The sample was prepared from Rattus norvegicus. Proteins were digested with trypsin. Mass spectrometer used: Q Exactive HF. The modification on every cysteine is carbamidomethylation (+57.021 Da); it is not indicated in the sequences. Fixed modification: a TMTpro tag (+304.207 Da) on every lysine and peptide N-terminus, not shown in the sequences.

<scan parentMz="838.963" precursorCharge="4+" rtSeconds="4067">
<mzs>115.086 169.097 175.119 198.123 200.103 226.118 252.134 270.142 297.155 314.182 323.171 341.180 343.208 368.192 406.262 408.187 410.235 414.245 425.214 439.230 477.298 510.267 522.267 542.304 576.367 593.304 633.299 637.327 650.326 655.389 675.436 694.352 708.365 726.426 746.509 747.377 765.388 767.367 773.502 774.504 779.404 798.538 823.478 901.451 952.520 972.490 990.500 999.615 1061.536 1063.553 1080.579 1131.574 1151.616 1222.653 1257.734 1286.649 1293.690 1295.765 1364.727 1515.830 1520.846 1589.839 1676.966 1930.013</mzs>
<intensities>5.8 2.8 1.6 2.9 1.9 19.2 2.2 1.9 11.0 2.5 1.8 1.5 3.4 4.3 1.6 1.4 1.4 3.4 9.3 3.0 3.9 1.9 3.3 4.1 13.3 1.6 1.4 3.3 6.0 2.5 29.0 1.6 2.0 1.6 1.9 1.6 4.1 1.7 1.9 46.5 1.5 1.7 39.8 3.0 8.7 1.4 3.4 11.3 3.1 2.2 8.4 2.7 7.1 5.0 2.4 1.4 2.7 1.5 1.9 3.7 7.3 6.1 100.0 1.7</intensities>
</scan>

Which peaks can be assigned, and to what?
175.12 y1 | 343.21 y3 | 414.25 y4 | 542.30 y5 | 655.39 y6 | 726.43 y7 | 823.48 y8 | 952.52 y9 | 1080.58 y10 | 1151.62 y11 | 1222.65 y12 | 1293.69 y13 | 1364.73 y14 | 1589.84 y16 | 1930.01 y20 | 406.26 b1 | 477.30 b2 | 576.37 b3 | 675.44 b4 | 774.50 b5 | 999.62 b7 | 1295.77 b10 | 1063.55 y10-17 | 746.51 a5 | 169.10 internal PA | 198.12 internal PQ-28 | 200.10 internal QA | 226.12 internal PQ | 297.16 internal PQA | 323.17 internal PQP | 341.18 internal PATA | 368.19 internal AQPA | 425.21 internal QPQA | 439.23 internal PQAAA | 510.27 internal PQAAAA | 522.27 internal PQPQA | 593.30 internal PQAQPA | 650.33 internal PQPQAQ

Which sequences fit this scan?
TAVVVPQPQAQPATAPQAAAAQEPAIQAPAR
Probability correct: 99%

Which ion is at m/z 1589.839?
Assignment for m/z 1589.839: y16, i.e. the last 16 residues (PQAAAAQEPAIQAPAR), charge 1+.

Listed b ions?
b1, b2, b3, b4, b5, b7 and b10.

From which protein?
AP2-associated protein kinase 1 (Aak1, A0A8I6A6D5), residues 569 to 599.